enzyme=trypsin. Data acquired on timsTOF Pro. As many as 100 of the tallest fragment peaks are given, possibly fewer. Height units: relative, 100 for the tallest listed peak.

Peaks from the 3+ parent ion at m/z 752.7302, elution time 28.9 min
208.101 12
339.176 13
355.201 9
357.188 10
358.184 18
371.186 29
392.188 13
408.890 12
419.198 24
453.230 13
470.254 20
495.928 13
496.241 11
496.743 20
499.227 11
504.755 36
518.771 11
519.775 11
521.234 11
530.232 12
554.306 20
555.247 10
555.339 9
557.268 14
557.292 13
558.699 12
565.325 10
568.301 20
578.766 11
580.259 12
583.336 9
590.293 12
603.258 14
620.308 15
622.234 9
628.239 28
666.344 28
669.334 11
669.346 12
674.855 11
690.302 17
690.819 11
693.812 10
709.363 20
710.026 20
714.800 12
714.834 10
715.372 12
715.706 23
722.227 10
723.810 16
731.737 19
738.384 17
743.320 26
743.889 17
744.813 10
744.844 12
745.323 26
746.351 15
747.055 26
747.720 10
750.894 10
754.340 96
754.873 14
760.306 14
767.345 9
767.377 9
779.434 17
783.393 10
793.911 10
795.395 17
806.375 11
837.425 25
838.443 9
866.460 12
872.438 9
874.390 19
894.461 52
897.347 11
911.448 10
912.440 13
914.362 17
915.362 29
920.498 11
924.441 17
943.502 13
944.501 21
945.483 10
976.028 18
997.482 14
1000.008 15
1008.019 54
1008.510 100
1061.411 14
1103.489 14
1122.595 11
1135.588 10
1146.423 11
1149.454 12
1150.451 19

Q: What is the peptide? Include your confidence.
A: {"IQEVLSTHQVLPQNIHPM[+15.9949]R": "99%"}

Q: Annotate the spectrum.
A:
ion	m/z
y3	419.198
y5	669.346
y6	783.393
y7	911.448
y8	1008.510
y8^2	504.755
y11^2	674.855
y13^2	793.911
y14^2	837.425
y16^2	943.502
y17^2	1008.019
b3	371.186
b4	470.254
b5	583.336
b9^2	518.771
b10	1135.588
b10^2	568.301
y8-CH4SO	944.501
y8-NH3^2	496.241
y11-NH3^2	666.344
y17-CH4SO^2	976.028
b4-NH3	453.230
b5-H2O	565.325
parent-NH3^3	747.055

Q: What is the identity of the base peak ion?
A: m/z 1008.510 is identified as y8, representing the last 8 residues (PQNIHPMR), charge 1+.

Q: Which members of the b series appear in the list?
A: b3, b4, b5, b9 and b10.

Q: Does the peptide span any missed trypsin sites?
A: It has none.

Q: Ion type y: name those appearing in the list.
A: y3, y5, y6, y7, y8, y11, y13, y14, y16 and y17.